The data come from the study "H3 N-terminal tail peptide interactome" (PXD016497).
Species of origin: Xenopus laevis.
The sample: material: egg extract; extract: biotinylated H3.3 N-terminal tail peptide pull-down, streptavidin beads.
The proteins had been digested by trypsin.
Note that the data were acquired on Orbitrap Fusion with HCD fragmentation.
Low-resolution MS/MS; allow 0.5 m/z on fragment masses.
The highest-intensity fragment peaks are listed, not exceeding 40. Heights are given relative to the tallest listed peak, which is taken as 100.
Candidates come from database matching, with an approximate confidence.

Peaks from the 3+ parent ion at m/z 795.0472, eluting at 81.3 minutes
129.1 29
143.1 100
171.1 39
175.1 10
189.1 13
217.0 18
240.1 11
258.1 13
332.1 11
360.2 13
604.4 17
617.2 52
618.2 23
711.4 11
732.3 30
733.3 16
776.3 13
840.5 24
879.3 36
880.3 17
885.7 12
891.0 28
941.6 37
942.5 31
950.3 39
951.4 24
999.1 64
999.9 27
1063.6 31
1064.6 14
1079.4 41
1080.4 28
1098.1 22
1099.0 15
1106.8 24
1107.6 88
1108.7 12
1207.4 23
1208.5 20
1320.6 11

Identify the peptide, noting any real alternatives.
GLSEDTTEETLKEAFDGSINAR (prob. 99%)

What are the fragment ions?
{"a2": 143.1, "y18 2+": 999.1, "y6": 617.2, "y10": 1079.4, "b2": 171.1, "y9": 950.3, "y17 2+": 941.6, "y8": 879.3, "y19 2+": 1063.6, "y7": 732.3, "y10 isotope": 1080.4, "y16 2+": 891.0, "y15 2+": 840.5, "y20 2+": 1106.8, "y9 isotope": 951.4, "y11": 1207.4, "y6 isotope": 618.2, "y20-H2O 2+": 1098.1, "y11 isotope": 1208.5, "y11 2+": 604.4, "y8 isotope": 880.3, "y7 isotope": 733.3, "y3": 360.2, "y14 2+ or y21 3+": 776.3, "b3": 258.1, "y13 2+": 711.4, "y12": 1320.6, "b3-H2O": 240.1, "y1": 175.1}

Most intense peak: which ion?
For m/z 143.1, the assignment is a2: the first 2 residues (GL), charge 1+, minus CO.

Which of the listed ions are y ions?
y1, y3, y6, y7, y8, y9, y10, y11, y12, y13, y15, y16, y17, y18, y19 and y20.